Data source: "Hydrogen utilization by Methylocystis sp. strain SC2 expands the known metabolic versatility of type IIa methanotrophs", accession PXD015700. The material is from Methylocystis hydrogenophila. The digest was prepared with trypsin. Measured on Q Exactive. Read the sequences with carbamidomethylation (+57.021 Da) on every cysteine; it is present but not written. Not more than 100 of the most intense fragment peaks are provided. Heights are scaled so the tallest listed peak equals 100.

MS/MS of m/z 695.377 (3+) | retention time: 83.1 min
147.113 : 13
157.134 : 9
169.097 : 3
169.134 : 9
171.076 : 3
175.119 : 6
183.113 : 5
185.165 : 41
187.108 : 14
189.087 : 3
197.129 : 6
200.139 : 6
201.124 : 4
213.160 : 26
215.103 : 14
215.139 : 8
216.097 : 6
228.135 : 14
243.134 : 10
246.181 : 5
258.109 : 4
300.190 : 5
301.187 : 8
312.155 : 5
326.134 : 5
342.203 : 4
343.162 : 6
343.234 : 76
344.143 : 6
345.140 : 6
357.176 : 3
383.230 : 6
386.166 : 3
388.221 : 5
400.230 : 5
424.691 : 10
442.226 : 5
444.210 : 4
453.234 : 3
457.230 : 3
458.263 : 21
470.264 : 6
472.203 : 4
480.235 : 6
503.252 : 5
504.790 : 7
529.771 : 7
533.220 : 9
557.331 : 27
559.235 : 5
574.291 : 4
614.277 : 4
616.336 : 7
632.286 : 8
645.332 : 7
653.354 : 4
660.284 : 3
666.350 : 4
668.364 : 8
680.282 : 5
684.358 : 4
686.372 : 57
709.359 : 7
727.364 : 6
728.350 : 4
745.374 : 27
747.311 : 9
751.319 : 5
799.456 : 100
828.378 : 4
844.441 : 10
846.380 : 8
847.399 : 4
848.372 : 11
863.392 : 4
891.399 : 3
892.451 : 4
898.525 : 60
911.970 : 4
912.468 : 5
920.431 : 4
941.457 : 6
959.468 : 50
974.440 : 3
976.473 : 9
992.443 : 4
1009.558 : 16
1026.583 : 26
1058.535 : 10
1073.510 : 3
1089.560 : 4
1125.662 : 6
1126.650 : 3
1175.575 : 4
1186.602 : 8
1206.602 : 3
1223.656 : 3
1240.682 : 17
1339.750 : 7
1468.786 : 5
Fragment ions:
y1: 147.113
y2: 246.181
y3: 343.234
y4: 458.263
y5: 557.331
y6: 686.372
y7: 799.456
y7^2: 400.230
y8: 898.525
y9: 1026.583
y10: 1125.662
y11: 1240.682
y12: 1339.750
y13: 1468.786
b2: 213.160
b3: 300.190
b6: 616.336
b7: 745.374
b8: 844.441
b9: 959.468
b10: 1058.535
b11: 1186.602
y6-H2O: 668.364
y9-NH3: 1009.558
y9-H2O^2: 504.790
y11-NH3: 1223.656
b4-H2O: 383.230
b5-H2O: 470.264
b7-H2O: 727.364
b7-NH3: 728.350
b9-H2O: 941.457
a2: 185.165
int VS-H2O: 169.097
int PV-CO: 169.134
int ST-H2O: 171.076
int VS: 187.108
int ST: 189.087
int PV: 197.129
int VQ-CO: 200.139
int VD: 215.103
int LE-CO: 215.139
int SQ: 216.097
int VQ: 228.135
int LE: 243.134
int QE: 258.109
int VDP: 312.155
int EVD-H2O: 326.134
int VLE: 342.203
int DVQ: 343.162
int EVD: 344.143
int SQE: 345.140
int QEV: 357.176
int VDVQ: 442.226
int SQEV: 444.210
int LEVD: 457.230
int QEVD: 472.203
Candidate: IVSTSQEVDVQVLEVDPVK
Probability: 99%
Formula: C91H154N22O33; Calculated mass: 2083.1049 Da; Backbone bonds with an ion: 15 of 18; Measured neutral mass: 2083.109 Da; Order not shown by the fragments: I1-V2, T4-Q6